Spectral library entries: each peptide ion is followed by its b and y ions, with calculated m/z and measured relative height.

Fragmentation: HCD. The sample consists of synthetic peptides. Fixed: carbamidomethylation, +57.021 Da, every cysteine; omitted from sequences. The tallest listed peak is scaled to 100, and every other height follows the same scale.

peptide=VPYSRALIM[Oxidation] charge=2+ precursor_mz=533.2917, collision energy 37
166.053 100 y1
197.128 13 b2
279.137 17 y2
392.221 1 y3
483.758 24 y8^2+
603.325 4 b5
619.360 3 y5
674.362 6 b6
706.392 48 y6
787.446 18 b7
869.455 66 y7
900.530 7 b8
966.508 24 y8

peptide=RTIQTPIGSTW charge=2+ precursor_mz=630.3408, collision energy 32
205.097 100 y1
258.156 7 b2
300.677 7 b5^2+
306.145 70 y2
349.203 10 b6^2+
371.240 9 b3
434.256 5 b8^2+
499.299 29 b4
600.346 99 b5
660.335 23 y6
761.383 7 y7
810.483 75 b7
867.505 80 b8
954.537 65 b9
1002.525 52 y9
1055.584 56 b10

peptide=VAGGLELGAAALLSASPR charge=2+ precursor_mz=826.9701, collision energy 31
171.113 8 b2
175.119 7 y1
228.134 6 b3
272.172 8 y2
285.156 7 b4
359.204 8 y3
398.240 6 b5
430.241 6 y4
517.273 19 y5
527.282 12 b6
630.357 12 y6
640.366 4 b7
697.388 3 b8
743.441 14 y7
768.425 3 b9
814.478 29 y8
885.515 34 y9
910.499 4 b11
956.552 22 y10
1013.574 100 y11
1126.658 53 y12
1255.700 37 y13
1368.785 4 y14
1482.828 5 y16

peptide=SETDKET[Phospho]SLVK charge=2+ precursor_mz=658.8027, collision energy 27
147.113 87 y1
217.082 77 b2
246.181 51 y2
318.130 14 b3
433.157 22 b4
446.297 49 y4
550.765 100 y9^2+
690.294 16 b6
756.354 16 y6
884.449 16 y7
999.476 37 y8
1071.424 20 b9
1100.523 41 y9
1170.493 26 b10